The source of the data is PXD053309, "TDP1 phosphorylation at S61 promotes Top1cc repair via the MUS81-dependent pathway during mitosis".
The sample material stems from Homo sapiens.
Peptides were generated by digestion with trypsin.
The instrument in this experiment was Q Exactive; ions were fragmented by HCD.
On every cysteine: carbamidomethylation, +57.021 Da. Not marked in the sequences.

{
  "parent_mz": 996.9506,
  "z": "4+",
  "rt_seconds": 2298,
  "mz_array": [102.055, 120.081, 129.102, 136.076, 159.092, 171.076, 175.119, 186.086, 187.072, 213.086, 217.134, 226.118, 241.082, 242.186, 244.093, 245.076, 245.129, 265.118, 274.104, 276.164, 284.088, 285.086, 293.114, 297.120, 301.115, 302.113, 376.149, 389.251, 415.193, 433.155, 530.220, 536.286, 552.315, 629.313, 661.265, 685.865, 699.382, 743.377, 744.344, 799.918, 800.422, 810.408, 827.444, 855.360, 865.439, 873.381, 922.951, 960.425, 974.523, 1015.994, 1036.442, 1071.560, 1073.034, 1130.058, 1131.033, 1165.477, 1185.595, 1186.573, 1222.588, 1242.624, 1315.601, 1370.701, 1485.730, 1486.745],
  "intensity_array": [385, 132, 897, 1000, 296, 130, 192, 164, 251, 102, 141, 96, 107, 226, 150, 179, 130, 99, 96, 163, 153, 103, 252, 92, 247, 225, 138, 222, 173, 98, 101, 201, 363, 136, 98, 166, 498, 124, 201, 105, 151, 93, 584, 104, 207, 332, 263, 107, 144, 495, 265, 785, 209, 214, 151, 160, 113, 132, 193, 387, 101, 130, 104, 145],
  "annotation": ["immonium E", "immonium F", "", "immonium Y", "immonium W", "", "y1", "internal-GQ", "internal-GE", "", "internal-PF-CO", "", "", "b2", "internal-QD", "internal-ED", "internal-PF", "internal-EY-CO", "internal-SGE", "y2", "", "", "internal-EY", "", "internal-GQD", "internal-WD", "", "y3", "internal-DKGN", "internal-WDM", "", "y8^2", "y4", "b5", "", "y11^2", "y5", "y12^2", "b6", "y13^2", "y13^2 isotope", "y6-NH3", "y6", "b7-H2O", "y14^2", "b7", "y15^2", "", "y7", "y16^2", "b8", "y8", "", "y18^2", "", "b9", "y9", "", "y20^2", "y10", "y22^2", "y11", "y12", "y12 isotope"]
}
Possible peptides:
1. LKEEEDEYETSGEGQDIWDMLDKGNPFQFYLTR picked at isotope +2: fairly high
Elemental formula: C176H256N42O62S | Theoretical neutral mass: 3981.7891 Da | Explained intensity: 82% | Cleavages seen: 25 of 32 | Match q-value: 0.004 | Protein's organism: Homo sapiens | Precursor neutral mass: 3983.773 Da (M+2 peak)